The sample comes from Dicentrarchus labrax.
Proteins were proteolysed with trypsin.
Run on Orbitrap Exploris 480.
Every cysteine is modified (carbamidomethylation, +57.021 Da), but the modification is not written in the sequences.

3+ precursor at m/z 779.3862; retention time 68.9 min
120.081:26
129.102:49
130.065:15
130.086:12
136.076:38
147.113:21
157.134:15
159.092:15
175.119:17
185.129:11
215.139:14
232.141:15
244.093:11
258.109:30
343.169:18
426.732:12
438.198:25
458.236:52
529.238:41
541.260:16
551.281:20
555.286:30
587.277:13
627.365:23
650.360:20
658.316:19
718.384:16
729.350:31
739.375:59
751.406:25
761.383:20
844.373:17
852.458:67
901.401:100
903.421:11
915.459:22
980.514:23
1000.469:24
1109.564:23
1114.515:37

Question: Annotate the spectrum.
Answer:
175.119	y1+
232.141	y2+
244.093	internal GDA
258.109	internal QE
343.169	b3+
426.732	b8++
458.236	y4+
529.238	b5+
555.286	b10++
587.277	y5+
658.316	y6+
718.384	b13++
729.350	y7+
739.375	b7+
844.373	y8+
852.458	b8+
901.401	y9+
980.514	b9+
1000.469	y10+
1109.564	b10+
1114.515	y11+

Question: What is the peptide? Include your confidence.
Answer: RAN[+0.9840]ADPLIQELNVGDAAEPEGR [fairly confident, 95%]

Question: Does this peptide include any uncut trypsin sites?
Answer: After R1; 1 in total.

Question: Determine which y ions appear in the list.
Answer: y1, y2, y4, y5, y6, y7, y8, y9, y10 and y11.